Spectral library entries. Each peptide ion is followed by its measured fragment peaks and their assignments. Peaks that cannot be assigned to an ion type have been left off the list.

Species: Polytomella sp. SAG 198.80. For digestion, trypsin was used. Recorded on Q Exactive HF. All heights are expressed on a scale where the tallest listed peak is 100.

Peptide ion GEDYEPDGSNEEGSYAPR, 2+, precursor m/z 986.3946
"251.102","1.0" <internal-SY>;
"302.098","2.5" <b3>;
"650.322","5.1" <y6>;
"689.794","6.4" <y13²⁺>;
"779.367","5.6" <y7>;
"908.398","5.4" <y8>;
"1022.455","2.5" <y9>;
"1109.484","2.6" <y10>;
"1166.506","21.3" <y11>;
"1281.521","9.0" <y12>;
"1360.562","6.9" <y13-H2O>;
"1378.581","100.0" <y13>
ID confidence: secure, 99%

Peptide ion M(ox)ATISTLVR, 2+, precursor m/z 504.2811
"175.119","18.1" <y1>;
"191.085","10.2" <a2>;
"219.080","12.2" <b2>;
"257.161","3.7" <y2-NH3>;
"274.187","2.4" <y2>;
"320.127","3.4" <b3>;
"370.243","6.1" <y3-NH3>;
"387.273","4.3" <y3>;
"488.319","10.6" <y4>;
"575.351","85.5" <y5>;
"688.434","74.7" <y6>;
"771.471","16.6" <y7-H2O>;
"789.483","100.0" <y7>;
"860.513","44.4" <y8>
ID confidence: secure, 99%

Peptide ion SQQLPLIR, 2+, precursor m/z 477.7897
"101.071","2.2" <imm. Q>;
"158.092","2.3" <y1-NH3>;
"175.119","13.9" <y1>;
"216.098","9.9" <b2>;
"271.175","3.3" <y2-NH3>;
"288.202","4.6" <y2>;
"324.227","6.3" <internal-LPL>;
"327.130","3.6" <b3-NH3>;
"344.156","8.3" <b3>;
"401.287","3.1" <y3>;
"481.311","11.8" <y4-NH3>;
"498.339","72.7" <y4>;
"611.422","37.8" <y5>;
"722.454","19.4" <y6-NH3>;
"739.482","100.0" <y6>;
"850.510","10.6" <y7-NH3>
ID confidence: secure, 99%

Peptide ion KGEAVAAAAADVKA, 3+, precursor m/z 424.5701
"115.087","4.3" <internal-AA-CO>;
"143.082","6.9" <internal-AA>;
"143.118","1.4" <internal-AV-CO>;
"171.113","1.4" <internal-AV>;
"201.124","3.8" <y2-NH3>;
"214.117","3.8" <internal-AAA>;
"218.150","19.3" <y2>;
"228.171","7.8" <internal-VK>;
"258.109","19.2" <internal-GEA>;
"278.658","1.9" <b6²⁺>;
"286.141","2.2" <internal-ADV>;
"297.157","2.0" <b3-H2O>;
"313.189","2.2" <internal-AVAA>;
"315.167","3.1" <b3>;
"317.219","20.9" <y3>;
"343.198","1.4" <internal-DVK>;
"357.177","11.7" <internal-GEAV>;
"368.192","3.2" <b4-H2O>;
"386.203","24.7" <b4>;
"412.219","1.9" <b10-NH3²⁺>;
"432.246","20.6" <y4>;
"467.258","7.3" <b5-H2O>;
"485.272","50.3" <b5>;
"503.283","36.2" <y5>;
"528.317","16.4" <a6>;
"538.298","12.8" <b6-H2O>;
"556.309","100.0" <b6>;
"574.318","33.3" <y6>;
"599.350","10.3" <a7>;
"609.336","8.2" <b7-H2O>;
"627.347","84.8" <b7>;
"645.354","20.7" <y7>;
"698.382","54.0" <b8>;
"716.391","5.6" <y8>;
"769.416","17.3" <b9>
ID confidence: secure, 99%